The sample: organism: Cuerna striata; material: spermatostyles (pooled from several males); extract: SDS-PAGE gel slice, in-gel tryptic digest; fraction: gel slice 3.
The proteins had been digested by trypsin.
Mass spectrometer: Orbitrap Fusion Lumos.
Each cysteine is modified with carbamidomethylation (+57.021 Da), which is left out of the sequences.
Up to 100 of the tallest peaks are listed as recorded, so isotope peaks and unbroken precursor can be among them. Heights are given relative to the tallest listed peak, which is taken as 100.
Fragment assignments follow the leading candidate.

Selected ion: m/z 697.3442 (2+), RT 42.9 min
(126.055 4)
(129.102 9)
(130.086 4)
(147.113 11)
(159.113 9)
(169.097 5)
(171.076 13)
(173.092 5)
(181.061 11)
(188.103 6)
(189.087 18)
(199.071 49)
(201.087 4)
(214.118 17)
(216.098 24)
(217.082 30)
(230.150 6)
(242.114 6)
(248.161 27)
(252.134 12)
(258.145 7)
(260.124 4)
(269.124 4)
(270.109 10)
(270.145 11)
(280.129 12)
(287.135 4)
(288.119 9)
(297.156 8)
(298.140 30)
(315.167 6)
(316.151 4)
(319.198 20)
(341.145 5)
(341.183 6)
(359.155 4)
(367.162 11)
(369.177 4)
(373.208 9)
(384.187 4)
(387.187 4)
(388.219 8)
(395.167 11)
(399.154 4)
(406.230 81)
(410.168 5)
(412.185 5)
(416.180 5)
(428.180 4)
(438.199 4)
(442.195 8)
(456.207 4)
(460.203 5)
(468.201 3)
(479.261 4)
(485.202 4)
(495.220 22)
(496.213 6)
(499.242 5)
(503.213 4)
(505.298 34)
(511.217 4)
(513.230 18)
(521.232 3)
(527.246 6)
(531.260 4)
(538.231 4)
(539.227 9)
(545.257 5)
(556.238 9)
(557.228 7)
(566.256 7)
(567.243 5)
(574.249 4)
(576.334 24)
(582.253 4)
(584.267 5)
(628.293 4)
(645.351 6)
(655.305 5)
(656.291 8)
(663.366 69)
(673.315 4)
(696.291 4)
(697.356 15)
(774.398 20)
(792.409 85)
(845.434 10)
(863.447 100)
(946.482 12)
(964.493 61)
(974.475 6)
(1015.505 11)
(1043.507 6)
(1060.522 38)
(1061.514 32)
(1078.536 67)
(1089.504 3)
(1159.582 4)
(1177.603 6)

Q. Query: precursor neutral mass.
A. Multiplying (m/z − 1.00728) by 2 gives a neutral mass of 1392.674 Da.

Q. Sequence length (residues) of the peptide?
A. 14 residues.

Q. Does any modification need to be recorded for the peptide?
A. No modifications to list.

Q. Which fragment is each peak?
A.
147.113 → y1
248.161 → y2
319.198 → y3
406.230 → y4
505.298 → y5
576.334 → y6
663.366 → y7
792.409 → y8
863.447 → y9
964.493 → y10
1078.536 → y11
1177.603 → y12
217.082 → b2
316.151 → b3
129.102 → y1-H2O
130.086 → y1-NH3
230.150 → y2-H2O
388.219 → y4-H2O
645.351 → y7-H2O
774.398 → y8-H2O
845.434 → y9-H2O
946.482 → y10-H2O
1060.522 → y11-H2O
531.260 → y11-NH3(2+)
199.071 → b2-H2O
298.140 → b3-H2O
412.185 → b4-H2O
513.230 → b5-H2O
584.267 → b6-H2O
189.087 → a2
173.092 → internal-TA
188.103 → internal-NT-CO
201.087 → internal-AE
214.118 → internal-VN
216.098 → internal-NT
242.114 → internal-SAT-H2O
258.145 → internal-SAV
260.124 → internal-SAT
269.124 → internal-NTA-H2O
270.109 → internal-AES-H2O
287.135 → internal-NTA
288.119 → internal-AES
297.156 → internal-VNT-H2O
315.167 → internal-VNT
359.155 → internal-AESA
387.187 → internal-ESAV
416.180 → internal-NTAE

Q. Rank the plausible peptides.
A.
1. ESVNTAESAVSATK, very high, 99%

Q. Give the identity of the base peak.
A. You are looking at y9 at m/z 863.447, which corresponds to the last 9 residues (AESAVSATK), charge 1+.